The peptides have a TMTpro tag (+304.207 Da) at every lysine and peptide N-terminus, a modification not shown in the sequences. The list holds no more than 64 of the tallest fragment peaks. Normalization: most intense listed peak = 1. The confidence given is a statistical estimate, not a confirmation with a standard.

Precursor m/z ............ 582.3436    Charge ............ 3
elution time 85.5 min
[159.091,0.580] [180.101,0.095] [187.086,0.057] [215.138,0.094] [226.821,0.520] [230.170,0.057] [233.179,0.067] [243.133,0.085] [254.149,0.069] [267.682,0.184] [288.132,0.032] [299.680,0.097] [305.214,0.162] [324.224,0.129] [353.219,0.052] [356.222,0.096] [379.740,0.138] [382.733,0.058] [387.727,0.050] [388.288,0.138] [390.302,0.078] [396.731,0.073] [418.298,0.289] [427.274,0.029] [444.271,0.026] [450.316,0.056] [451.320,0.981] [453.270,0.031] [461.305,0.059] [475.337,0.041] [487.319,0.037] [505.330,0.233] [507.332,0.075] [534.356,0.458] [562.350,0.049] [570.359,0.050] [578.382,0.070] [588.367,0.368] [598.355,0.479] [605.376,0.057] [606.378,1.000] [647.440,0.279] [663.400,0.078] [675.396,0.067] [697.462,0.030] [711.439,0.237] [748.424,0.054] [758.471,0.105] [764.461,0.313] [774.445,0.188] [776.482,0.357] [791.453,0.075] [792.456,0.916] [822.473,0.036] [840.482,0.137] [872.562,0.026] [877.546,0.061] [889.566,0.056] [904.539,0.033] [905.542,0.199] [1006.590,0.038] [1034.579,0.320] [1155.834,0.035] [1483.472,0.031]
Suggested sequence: ISTWLELM[Oxidation]K
Match probability: 99%
PTMs: oxidation on M8
Elemental formula: C68[13C]14H135N13[15N]4O21S
Calculated mass: 1744.0090 Da
Intensity explained: 78%
Bond coverage: 8 of 8
Peak assignments:
606.38	b3
451.32	y1
792.46	b4
159.09	W immonium
598.36	y2
534.36	y2-CH4SO
588.37	b3-H2O
776.48	y4-CH4SO
1034.58	b6
764.46	a4
418.30	b1
647.44	y3-CH4SO
711.44	y3
505.33	b2
905.54	b5
774.45	b4-H2O
267.68	y2-CH4SO^2
305.21	intact tag
840.48	y4
324.22	y3-CH4SO^2
299.68	y2^2
356.22	y3^2
215.14	internal LE-CO
243.13	internal LE
390.30	a1
578.38	a3
877.55	a5
889.57	y5-CH4SO
1006.59	a6
487.32	b2-H2O
822.47	y4-H2O
288.13	internal TW

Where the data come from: The proteins had been digested by trypsin. The peptides were measured on Orbitrap Fusion Lumos.